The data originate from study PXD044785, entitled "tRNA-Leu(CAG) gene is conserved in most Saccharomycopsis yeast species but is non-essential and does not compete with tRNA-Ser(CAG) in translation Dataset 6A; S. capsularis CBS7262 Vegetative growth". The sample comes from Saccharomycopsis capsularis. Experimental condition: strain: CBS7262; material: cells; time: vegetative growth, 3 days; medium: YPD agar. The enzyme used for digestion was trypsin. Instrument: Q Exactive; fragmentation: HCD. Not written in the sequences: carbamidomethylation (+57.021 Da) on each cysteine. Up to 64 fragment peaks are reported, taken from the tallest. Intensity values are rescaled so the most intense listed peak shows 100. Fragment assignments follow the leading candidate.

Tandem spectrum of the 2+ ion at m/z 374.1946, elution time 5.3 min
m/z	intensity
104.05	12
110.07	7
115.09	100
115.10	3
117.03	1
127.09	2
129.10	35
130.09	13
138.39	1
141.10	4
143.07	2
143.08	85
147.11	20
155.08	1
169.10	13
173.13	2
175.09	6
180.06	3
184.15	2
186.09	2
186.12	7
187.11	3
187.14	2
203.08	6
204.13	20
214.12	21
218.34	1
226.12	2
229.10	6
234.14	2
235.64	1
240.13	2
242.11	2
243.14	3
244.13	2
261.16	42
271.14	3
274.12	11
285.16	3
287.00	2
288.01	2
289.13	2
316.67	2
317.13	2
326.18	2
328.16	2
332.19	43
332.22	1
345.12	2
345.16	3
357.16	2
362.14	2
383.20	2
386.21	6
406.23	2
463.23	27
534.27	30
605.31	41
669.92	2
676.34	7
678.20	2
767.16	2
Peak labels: {"115.09": "a2", "143.08": "b2", "332.19": "y4", "261.16": "y3", "605.31": "y7", "129.10": "y1-18", "534.27": "y6", "463.23": "y5", "214.12": "b3", "147.11": "y1", "204.13": "y2", "130.09": "y1-17", "104.05": "immonium M", "274.12": "int(AAM)", "186.12": "a3", "676.34": "y8", "203.08": "int(AM)", "175.09": "int(AM-28)", "243.14": "y3-18", "187.11": "y2-17", "285.16": "b4", "345.16": "int(AAAM)", "186.09": "int(AGG)", "317.13": "int(MAGG)", "244.13": "y3-17"}
Best hit: AAAAMAGGK
Reliability: 99%
PTMs: none
Molecular formula: C30H54N10O10S
Error: +0.2 ppm
Share of listed intensity explained: 85%
Residues whose order the peaks leave open: none